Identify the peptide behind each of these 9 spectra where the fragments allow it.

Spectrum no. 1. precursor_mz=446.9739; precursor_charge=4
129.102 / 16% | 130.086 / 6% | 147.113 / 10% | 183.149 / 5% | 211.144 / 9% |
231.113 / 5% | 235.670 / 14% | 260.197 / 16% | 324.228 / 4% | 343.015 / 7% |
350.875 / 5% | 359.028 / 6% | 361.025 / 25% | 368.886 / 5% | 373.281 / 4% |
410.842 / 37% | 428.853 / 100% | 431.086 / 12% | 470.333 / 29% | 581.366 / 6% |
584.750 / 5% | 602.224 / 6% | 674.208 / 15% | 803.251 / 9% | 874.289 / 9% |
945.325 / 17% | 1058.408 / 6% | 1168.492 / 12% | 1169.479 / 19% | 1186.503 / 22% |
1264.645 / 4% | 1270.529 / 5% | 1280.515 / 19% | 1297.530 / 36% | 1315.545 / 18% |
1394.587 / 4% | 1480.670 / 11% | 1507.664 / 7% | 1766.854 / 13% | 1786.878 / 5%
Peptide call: QFSSADEAALKEPIIK + a calcium ion in place of two protons (+37.947 Da) (site open) (0.90)
Taxon: Homo sapiens
Ion assignments: 147.113 y1 | 260.197 y2 | 373.281 y3 | 470.333 y4 | 235.670 y4++ | 1264.645 y11 | 803.251 b7 | 874.289 b8 | 945.325 b9 | 1058.408 b10 | 1186.503 b11 | 1315.545 b12 | 129.102 y1-H2O | 130.086 y1-NH3 | 581.366 y5-H2O | 1168.492 b11-H2O | 1169.479 b11-NH3 | 584.750 b11-H2O++ | 1297.530 b12-H2O | 1394.587 b13-H2O | 1507.664 b14-H2O | 183.149 internal PI-CO | 211.144 internal PI | 324.228 internal PII

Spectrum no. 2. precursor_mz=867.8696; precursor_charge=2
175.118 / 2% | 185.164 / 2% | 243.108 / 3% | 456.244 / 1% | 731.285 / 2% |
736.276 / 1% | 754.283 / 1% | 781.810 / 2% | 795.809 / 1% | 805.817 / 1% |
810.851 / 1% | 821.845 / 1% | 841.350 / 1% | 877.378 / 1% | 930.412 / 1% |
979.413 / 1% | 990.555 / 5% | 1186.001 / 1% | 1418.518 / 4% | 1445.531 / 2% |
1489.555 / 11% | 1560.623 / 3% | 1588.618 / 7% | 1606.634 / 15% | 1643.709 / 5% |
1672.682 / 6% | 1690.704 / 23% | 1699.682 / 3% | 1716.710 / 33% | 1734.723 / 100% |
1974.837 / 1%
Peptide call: NQLEESEFTC[+57.0215]AAAVK with a calcium ion in place of two protons (+37.947 Da) (unlocalised) (0.40)
Ion assignments: 810.851 y14++ | 243.108 b2 | 1418.518 b12 | 1489.555 b13 | 1588.618 b14 | 1560.623 a14 | 1734.723 precursor

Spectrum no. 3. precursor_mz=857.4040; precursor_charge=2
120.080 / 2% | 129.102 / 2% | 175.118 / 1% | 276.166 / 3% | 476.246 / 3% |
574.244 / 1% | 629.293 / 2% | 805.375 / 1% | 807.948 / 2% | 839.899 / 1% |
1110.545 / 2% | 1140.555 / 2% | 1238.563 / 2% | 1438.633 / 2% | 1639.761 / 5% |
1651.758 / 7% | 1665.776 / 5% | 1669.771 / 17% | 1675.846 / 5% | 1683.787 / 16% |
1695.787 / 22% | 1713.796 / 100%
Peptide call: VVEEAPSIFLDAETR and a calcium ion in place of two protons (+37.947 Da), position not fixed by the fragments (0.40)
Ion assignments: 175.118 y1 | 276.166 y2 | 476.246 y4 | 1238.563 b11 | 1438.633 b13 | 574.244 y5-NH3 | 1713.796 precursor | 120.080 F immonium

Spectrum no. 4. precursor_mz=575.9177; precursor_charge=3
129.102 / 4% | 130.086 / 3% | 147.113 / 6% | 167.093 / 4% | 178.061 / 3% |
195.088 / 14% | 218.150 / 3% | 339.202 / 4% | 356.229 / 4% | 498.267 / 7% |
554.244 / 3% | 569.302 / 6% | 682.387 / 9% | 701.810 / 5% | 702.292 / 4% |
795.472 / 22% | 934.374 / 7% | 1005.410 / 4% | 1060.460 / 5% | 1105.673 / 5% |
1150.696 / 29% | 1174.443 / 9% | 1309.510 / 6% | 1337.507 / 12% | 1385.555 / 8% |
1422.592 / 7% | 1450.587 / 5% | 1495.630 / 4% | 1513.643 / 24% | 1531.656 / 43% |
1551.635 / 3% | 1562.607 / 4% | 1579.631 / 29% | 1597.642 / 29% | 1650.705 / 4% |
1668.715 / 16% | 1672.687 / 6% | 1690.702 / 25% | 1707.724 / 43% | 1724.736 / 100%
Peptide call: GHENVEAAQAEYIEK with a calcium ion in place of two protons (+37.947 Da) (unlocalised) (0.90)
Taxon: Homo sapiens
Ion assignments: 147.113 y1 | 701.810 y12++ | 1531.656 y13 | 1668.715 y14 | 195.088 b2 | 1174.443 b11 | 1337.507 b12 | 1450.587 b13 | 1579.631 b14 | 129.102 y1-H2O | 130.086 y1-NH3 | 1513.643 y13-H2O | 1650.705 y14-H2O | 1562.607 b14-NH3 | 167.093 a2 | 1309.510 a12 | 1422.592 a13 | 1551.635 a14

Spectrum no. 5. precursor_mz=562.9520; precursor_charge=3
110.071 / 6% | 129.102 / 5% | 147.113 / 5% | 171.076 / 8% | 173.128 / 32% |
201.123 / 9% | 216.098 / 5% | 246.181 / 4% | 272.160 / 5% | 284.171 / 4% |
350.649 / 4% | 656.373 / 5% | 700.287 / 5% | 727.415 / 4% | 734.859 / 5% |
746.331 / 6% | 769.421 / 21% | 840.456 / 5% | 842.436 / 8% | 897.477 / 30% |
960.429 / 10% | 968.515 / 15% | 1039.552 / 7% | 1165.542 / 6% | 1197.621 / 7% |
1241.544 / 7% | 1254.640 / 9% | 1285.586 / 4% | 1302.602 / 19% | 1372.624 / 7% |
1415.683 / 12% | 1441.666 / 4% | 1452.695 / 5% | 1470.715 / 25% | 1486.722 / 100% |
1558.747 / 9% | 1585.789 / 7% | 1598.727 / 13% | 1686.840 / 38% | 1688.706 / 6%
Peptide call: TVAIHSDVDASSVHVK, carrying a sodium ion in place of a proton (+21.982 Da) at an undetermined site (0.90)
Taxon: Homo sapiens
Ion assignments: 147.113 y1 | 246.181 y2 | 656.373 y6 | 727.415 y7 | 842.436 y8 | 1165.542 y11 | 1302.602 y12 | 1415.683 y13 | 1486.722 y14 | 1585.789 y15 | 201.123 b2 | 272.160 b3 | 960.429 b9 | 1441.666 b14 | 129.102 y1-H2O | 1285.586 y12-NH3 | 734.859 y14-H2O++ | 173.128 a2 | 1686.840 precursor | 110.071 H immonium

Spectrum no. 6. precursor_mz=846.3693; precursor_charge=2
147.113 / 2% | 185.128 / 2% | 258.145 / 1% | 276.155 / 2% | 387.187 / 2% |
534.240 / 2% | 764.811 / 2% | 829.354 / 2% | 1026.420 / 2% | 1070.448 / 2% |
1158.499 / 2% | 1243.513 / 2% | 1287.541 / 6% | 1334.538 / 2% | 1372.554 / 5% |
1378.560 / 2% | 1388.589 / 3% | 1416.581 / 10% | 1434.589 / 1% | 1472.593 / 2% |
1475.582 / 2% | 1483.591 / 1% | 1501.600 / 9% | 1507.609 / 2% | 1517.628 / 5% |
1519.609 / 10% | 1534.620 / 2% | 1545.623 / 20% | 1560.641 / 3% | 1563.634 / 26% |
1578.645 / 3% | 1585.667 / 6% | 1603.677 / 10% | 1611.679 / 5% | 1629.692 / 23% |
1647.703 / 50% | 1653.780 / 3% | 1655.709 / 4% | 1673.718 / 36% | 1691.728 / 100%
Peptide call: IAEFTTNLTEEEEK with a calcium ion in place of two protons (+37.947 Da); the site is not settled (0.40)
Ion assignments: 147.113 y1 | 276.155 y2 | 534.240 y4 | 1507.609 y12 | 1578.645 y13 | 185.128 b2 | 1158.499 b10 | 1287.541 b11 | 1416.581 b12 | 1545.623 b13 | 258.145 y2-H2O | 387.187 y3-H2O | 1560.641 y13-H2O | 1388.589 a12 | 1517.628 a13 | 1691.728 precursor

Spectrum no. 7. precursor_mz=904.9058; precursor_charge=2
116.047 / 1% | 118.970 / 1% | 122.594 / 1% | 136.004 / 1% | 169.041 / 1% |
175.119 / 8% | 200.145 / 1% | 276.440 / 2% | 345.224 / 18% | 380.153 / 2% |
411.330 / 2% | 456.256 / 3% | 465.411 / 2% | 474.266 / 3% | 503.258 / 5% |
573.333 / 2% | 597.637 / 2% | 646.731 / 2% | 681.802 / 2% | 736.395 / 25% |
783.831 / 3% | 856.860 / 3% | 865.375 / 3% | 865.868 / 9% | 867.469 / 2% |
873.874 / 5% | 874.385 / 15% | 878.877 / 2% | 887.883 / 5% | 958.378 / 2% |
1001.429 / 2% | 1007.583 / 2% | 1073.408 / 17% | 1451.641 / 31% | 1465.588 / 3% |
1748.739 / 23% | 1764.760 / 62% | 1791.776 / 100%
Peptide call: NKDQGTYEDYVEGLR with a sodium ion in place of a proton (+21.982 Da) (unlocalised) (0.90)
Taxon: Homo sapiens
Ion assignments: 175.119 y1 | 345.224 y3 | 474.266 y4 | 573.333 y5 | 736.395 y6 | 1451.641 y12 | 783.831 y13++ | 958.378 b8 | 1073.408 b9 | 456.256 y4-H2O

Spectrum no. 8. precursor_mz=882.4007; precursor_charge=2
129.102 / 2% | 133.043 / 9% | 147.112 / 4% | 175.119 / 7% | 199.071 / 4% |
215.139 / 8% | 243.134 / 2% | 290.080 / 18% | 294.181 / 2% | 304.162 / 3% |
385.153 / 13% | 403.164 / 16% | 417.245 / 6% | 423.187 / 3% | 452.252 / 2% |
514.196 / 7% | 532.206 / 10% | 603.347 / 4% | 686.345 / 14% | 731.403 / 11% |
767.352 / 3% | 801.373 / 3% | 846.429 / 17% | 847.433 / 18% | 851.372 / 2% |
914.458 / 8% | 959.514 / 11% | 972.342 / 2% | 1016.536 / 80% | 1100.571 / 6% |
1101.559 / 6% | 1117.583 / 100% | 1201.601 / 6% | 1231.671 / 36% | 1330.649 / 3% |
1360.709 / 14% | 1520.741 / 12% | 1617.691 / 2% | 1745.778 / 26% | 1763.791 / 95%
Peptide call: unassigned

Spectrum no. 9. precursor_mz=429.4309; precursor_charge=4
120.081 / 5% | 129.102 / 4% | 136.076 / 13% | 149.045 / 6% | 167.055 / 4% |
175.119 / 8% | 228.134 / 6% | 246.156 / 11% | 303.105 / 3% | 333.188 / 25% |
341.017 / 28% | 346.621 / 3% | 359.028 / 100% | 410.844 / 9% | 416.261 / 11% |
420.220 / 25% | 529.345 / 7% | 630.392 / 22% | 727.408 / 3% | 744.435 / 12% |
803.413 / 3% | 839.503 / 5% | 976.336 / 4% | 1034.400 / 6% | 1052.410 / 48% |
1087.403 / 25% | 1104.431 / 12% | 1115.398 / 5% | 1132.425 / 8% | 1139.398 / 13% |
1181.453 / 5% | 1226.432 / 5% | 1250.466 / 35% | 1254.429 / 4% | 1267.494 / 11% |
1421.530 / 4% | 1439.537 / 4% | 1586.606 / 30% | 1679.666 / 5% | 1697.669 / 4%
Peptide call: KFEEEGNPYYSSAR, carrying a calcium ion in place of two protons (+37.947 Da) at an undetermined site (0.90)
Taxon: Homo sapiens
Ion assignments: 175.119 y1 | 246.156 y2 | 333.188 y3 | 420.220 y4 | 1181.453 y10 | 1439.537 y12 | 1586.606 y13 | 1132.425 b9 | 1421.530 y12-H2O | 1115.398 b9-NH3 | 1104.431 a9 | 120.081 F immonium | 136.076 Y immonium

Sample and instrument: This one is from Homo sapiens. Digest: trypsin. These spectra were measured on Orbitrap Fusion Lumos. The peak lists were processed by MaxQuant, which moves fragments of known charge to their 1+ m/z.